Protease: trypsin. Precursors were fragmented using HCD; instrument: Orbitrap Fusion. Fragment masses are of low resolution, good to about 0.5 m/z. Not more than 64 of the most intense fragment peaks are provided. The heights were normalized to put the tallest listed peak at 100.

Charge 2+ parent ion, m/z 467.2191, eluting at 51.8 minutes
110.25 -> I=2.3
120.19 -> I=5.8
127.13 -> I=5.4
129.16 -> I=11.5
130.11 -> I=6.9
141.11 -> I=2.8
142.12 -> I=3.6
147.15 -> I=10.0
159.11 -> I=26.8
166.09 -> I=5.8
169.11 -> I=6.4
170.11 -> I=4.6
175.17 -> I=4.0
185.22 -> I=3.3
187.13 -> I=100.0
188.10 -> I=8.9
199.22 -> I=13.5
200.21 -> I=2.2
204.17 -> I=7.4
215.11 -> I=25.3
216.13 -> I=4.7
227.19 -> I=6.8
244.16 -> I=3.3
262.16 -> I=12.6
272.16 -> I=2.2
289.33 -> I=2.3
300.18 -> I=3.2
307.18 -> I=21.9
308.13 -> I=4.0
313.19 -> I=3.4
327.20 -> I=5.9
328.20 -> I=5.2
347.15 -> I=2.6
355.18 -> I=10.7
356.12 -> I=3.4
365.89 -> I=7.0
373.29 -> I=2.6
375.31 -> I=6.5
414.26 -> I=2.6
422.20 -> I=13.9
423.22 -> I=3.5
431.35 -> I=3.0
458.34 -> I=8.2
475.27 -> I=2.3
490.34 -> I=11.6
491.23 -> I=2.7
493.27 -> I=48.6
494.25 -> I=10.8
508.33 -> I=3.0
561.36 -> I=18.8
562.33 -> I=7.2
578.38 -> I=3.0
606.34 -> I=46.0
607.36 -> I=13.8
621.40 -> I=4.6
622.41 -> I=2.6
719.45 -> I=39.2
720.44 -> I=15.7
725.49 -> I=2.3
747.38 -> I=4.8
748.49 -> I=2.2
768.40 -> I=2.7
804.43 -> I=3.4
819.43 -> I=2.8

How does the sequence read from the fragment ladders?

The precursor appears at m/z 467.2191 with charge 2+; its neutral mass is 932.424 Da.

y series | from C-terminus | start H2O + H+ (19.018):
y1 147.15: +128.13 = K/Q
y2 262.16: +115.01 = D
y3 375.31: +113.15 = L/I
y4 490.34: +115.03 = D
y5 561.36: +71.02 = A
y6 747.38: +186.02 = W
y7 804.43: +57.05 = G
Between the last y ion and the whole peptide (MH+): 129.00 = E

b series, N-terminal residue first, counted from a proton (1.007):
b(n) 187.13: +186.12 = a gap (could be W, or A + D, or E + G, or S + V, in either order)
b(n) 373.29: +186.16 = W

Assigned peptide EGWADIDK, theoretical mass 932.424 Da. The mass differences alone cannot distinguish L from I or K from Q.

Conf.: 99%
Assigned peaks: 147.15 (y1), 262.16 (y2), 375.31 (y3), 490.34 (y4), 561.36 (y5), 747.38 (y6), 804.43 (y7), 187.13 (b2), 373.29 (b3), 129.16 (y1-H2O), 244.16 (y2-H2O), 169.11 (b2-H2O), 355.18 (b3-H2O), 458.34 (parent-H2O^2), 356.12 (b3-H2O M+1), 491.23 (y4 M+1), 562.33 (y5 M+1), 748.49 (y6 M+1)